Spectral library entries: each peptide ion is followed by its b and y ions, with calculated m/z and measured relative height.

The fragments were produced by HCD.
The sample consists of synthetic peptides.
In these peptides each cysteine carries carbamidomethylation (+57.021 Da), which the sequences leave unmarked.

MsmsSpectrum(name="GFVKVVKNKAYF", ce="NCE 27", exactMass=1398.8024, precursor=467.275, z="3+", masses=np.array([166.086, 205.097, 304.166, 321.666, 329.150, 379.750, 385.713, 400.187, 432.261, 435.248, 436.771, 484.782, 500.819, 528.282, 531.329, 536.337, 548.829, 598.364, 617.869, 630.397, 642.325, 671.898, 758.492, 770.420, 869.488, 872.535, 968.556]), heights=np.array([52, 28, 7, 1, 13, 1, 6, 1, 3, 3, 1, 8, 7, 4, 18, 15, 39, 100, 35, 11, 19, 2, 1, 10, 5, 1, 6]), label=["y1", "b2", "b3", "y5^2+", "y2", "b7^2+", "y6^2+", "y3", "b4", "y7^2+", "b8^2+", "y8^2+", "b9^2+", "y4", "b5", "b10^2+", "y9^2+", "y10^2+", "b11^2+", "b6", "y5", "y11^2+", "b7", "y6", "y7", "b8", "y8"])

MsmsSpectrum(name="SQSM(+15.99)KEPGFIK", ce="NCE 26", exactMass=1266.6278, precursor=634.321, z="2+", masses=np.array([147.113, 216.098, 260.197, 303.130, 407.265, 431.192, 450.165, 464.287, 483.260, 504.726, 526.776, 561.268, 561.340, 578.260, 590.805, 690.382, 707.303, 818.477, 861.377, 965.512, 1008.445, 1052.544, 1121.530]), heights=np.array([62, 56, 34, 8, 3, 2, 7, 2, 8, 15, 84, 7, 100, 10, 10, 27, 53, 24, 5, 9, 31, 56, 37]), label=["y1", "b2", "y2", "b3", "y3", "b8^2+", "b4", "y4", "y8^2+", "b9^2+", "y9^2+", "b10^2+", "y5", "b5", "y10^2+", "y6", "b6", "y7", "b8", "y8", "b9", "y9", "b10"])

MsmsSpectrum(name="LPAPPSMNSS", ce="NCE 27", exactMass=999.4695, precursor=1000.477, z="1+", masses=np.array([211.144, 379.234, 476.287, 563.319, 622.250, 694.359, 719.303, 790.340, 808.402, 887.393, 895.434]), heights=np.array([1, 4, 1, 1, 4, 7, 100, 9, 4, 8, 4]), label=["b2", "b4", "b5", "b6", "y6", "b7", "y7", "y8", "b8", "y9", "b9"])

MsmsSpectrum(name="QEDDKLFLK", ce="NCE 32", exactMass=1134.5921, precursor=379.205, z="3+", masses=np.array([147.113, 204.136, 258.108, 260.197, 260.678, 324.726, 373.135, 382.239, 407.265, 439.753, 504.274, 520.349, 648.444, 763.471, 878.498]), heights=np.array([100, 3, 2, 56, 1, 8, 2, 14, 55, 10, 6, 35, 7, 4, 1]), label=["y1", "y3^2+", "b2", "y2", "y4^2+", "y5^2+", "b3", "y6^2+", "y3", "y7^2+", "y8^2+", "y4", "y5", "y6", "y7"])

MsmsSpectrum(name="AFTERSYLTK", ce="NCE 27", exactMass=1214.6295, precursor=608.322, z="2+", masses=np.array([147.113, 219.113, 248.160, 320.160, 361.245, 384.224, 428.203, 448.745, 449.203, 484.745, 499.269, 524.308, 535.269, 572.803, 605.304, 611.340, 692.336, 767.441, 855.400, 896.484, 968.484, 997.531, 1069.531, 1144.600]), heights=np.array([54, 19, 80, 5, 13, 5, 4, 1, 1, 4, 20, 3, 11, 22, 7, 5, 5, 9, 32, 8, 100, 39, 65, 2]), label=["y1", "b2", "y2", "b3", "y3", "y6^2+", "b7^2+", "y7^2+", "b4", "b8^2+", "y8^2+", "y4", "b9^2+", "y9^2+", "b5", "y5", "b6", "y6", "b7", "y7", "b8", "y8", "b9", "y9"])

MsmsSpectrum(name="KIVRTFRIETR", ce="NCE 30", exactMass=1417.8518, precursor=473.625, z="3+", masses=np.array([175.119, 242.186, 276.167, 405.209, 411.235, 451.290, 461.759, 507.832, 518.293, 572.353, 622.877, 645.886]), heights=np.array([36, 4, 86, 6, 5, 28, 13, 3, 19, 100, 7, 8]), label=["y1", "b2", "y2", "y3", "y6^2+", "b7^2+", "y7^2+", "b8^2+", "y4", "b9^2+", "b10^2+", "y10^2+"])

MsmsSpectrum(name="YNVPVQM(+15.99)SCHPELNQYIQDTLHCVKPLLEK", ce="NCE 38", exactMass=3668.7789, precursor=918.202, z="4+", masses=np.array([147.113, 276.155, 278.114, 377.182, 389.239, 474.235, 502.324, 562.318, 599.376, 669.384, 727.471, 826.540, 847.469, 929.001, 986.570, 1123.629, 1219.641, 1337.761, 1452.788, 1580.846, 1693.931]), heights=np.array([7, 7, 100, 7, 9, 2, 2, 7, 23, 2, 6, 3, 2, 2, 6, 7, 4, 2, 3, 2, 2]), label=["y1", "y2", "b2", "b3", "y3", "b4", "y4", "y9^2+", "y5", "y11^2+", "y6", "y7", "y14^2+", "y15^2+", "y8", "y9", "y20^2+", "y11", "y12", "y13", "y14"])